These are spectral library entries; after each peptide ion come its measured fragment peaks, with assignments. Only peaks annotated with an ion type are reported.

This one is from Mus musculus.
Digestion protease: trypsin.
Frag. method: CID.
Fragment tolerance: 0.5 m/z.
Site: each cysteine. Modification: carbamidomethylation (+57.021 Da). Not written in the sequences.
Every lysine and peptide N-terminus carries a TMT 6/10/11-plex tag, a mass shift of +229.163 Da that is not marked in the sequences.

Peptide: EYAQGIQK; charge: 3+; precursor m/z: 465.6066
252.74 [10] <y2^2> | 337.77 [6] <y4^2> | 376.20 [21] <y1> | 377.16 [3] <y1 isotope> |
446.31 [100] <b6^2> | 504.19 [53] <y2> | 505.16 [13] <y2 isotope> | 617.39 [4] <y3> |
721.27 [7] <b4> | 778.23 [15] <b5> | 779.29 [4] <b5 isotope> | 891.24 [4] <b6>
Confidence: very likely

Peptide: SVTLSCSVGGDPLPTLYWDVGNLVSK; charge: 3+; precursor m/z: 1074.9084
376.30 [13] <y1> | 463.24 [41] <y2> | 464.23 [6] <y2 isotope> | 562.22 [26] <y3> |
563.39 [7] <y3 isotope> | 630.26 [12] <b4> | 751.96 [26] <b13^2> | 789.32 [18] <y5> |
790.51 [6] <y5 isotope> | 846.39 [38] <y6> | 847.45 [12] <y6 isotope> | 850.81 [7] <b15^2> |
852.38 [12] <y13-17^2 or y13-18^2> | 861.30 [28] <y13^2> | 877.22 [5] <b6> | 898.43 [22] <b16-18^2> |
907.66 [9] <b16^2> | 945.40 [9] <y7> | 966.12 [26] <y15^2> | 989.01 [17] <b17^2> |
1051.81 [8] <y17^2> | 1060.27 [14] <y8> | 1061.20 [10] <y8 isotope> | 1063.31 [26] <b8> |
1064.37 [12] <b8 isotope> | 1082.10 [8] <b18^2> | 1120.44 [6] <b9> | 1177.62 [6] <b10> |
1188.80 [6] <b20^2> | 1217.68 [11] <b21^2> | 1246.59 [13] <y9> | 1247.40 [10] <y9 isotope> |
1292.42 [20] <b11> | 1297.38 [5] <y22^2> | 1331.67 [100] <b23^2> | 1381.09 [75] <b24^2> |
1409.57 [11] <y10> | 1424.65 [10] <b25^2> | 1502.58 [42] <b13> | 1503.65 [30] <b13 isotope> |
1720.67 [6] <y13> | 1721.71 [6] <y13 isotope> | 1813.74 [7] <b16> | 1814.64 [9] <b16 isotope>
Confidence: near certain

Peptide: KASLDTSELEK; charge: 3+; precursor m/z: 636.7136
376.27 [11] <y1> | 487.35 [100] <b5^2> | 505.25 [19] <y2> | 537.90 [15] <b6^2> |
581.34 [17] <b7^2> | 630.71 [51] <parent-18^3> | 645.94 [31] <b8^2> | 702.37 [24] <b9^2> |
747.41 [10] <y4> | 766.87 [19] <b10^2> | 935.39 [28] <y6> | 936.38 [5] <y6 isotope>
Confidence: near certain

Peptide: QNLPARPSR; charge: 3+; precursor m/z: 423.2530
175.20 [12] <y1> | 342.38 [18] <y6^2> | 358.15 [23] <b1> | 359.16 [31] <y3> |
398.86 [20] <y7^2> | 417.23 [100] <parent-18^3> | 444.24 [11] <a2> | 455.50 [44] <b6^2> |
472.21 [94] <b2> | 473.19 [15] <b2 isotope> | 547.34 [38] <b8^2> | 585.44 [47] <b3> |
683.28 [8] <y6>
Confidence: near certain

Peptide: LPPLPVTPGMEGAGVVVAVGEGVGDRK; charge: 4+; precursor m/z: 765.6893
343.17 [2] <b1> | 474.38 [22] <b7^2> | 573.34 [14] <y9^2> | 650.23 [36] <b4> |
651.30 [8] <b4 isotope> | 705.17 [100] <y20^3> | 708.08 [10] <y12^2> | 738.78 [16] <y21^3> |
745.33 [7] <b13^2> | 757.50 [10] <y13^2> | 785.89 [14] <y14^2> | 804.19 [37] <y23^3> |
846.27 [6] <b6> | 850.04 [20] <y16^2> | 914.41 [12] <y17^2> | 947.33 [28] <b7> |
948.37 [14] <b7 isotope> | 1008.27 [11] <y19^2> | 1035.98 [4] <b20^2> | 1057.25 [74] <y20^2>
Confidence: near certain